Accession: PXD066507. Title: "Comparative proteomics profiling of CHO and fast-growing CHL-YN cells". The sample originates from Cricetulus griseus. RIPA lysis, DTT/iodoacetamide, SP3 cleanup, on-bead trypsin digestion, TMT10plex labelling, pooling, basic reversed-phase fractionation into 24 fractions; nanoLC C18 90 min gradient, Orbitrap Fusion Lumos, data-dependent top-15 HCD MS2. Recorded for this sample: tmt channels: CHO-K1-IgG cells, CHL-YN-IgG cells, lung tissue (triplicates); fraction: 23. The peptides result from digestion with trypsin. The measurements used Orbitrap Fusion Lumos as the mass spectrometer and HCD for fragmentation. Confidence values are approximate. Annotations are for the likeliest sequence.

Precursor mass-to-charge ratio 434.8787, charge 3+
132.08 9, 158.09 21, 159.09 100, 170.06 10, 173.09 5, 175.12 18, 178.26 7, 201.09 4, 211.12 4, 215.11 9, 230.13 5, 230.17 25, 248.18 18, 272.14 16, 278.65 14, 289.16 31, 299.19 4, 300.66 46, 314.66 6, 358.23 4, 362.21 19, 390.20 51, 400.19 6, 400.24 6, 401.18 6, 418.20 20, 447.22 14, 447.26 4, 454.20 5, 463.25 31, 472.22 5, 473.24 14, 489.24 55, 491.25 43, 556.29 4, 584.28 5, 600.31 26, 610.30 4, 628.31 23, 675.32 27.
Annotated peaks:
175.12,y(1) +R
289.16,y(3) +GG
418.20,y(4) +E
489.24,y(5) +A
675.32,y(6) +W
390.20,b(1) +(tmt)-C(cam)
491.25,b(2) +T
628.31,b(3) +H
314.66,b(3)^2+
158.09,y(1)-NH3
215.11,y(2)-NH3
272.14,y(3)-NH3
400.19,y(4)-H2O
401.18,y(4)-NH3
472.22,y(5)-NH3
473.24,b(2)-H2O
610.30,b(3)-H2O
362.21,a(1)
463.25,a(2)
600.31,a(3)
173.09,AE-CO internal
201.09,AE internal
159.09,imm(W)
230.17,intact tag
Interpretation: (tmt)-C(cam)THWAEGGR 99%
Chemical formula: C52[13C]4H84N17[15N]O16S | Precursor error: +0.4 ppm | Intensity explained: 78% | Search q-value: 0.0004 | Order not shown by the fragments: none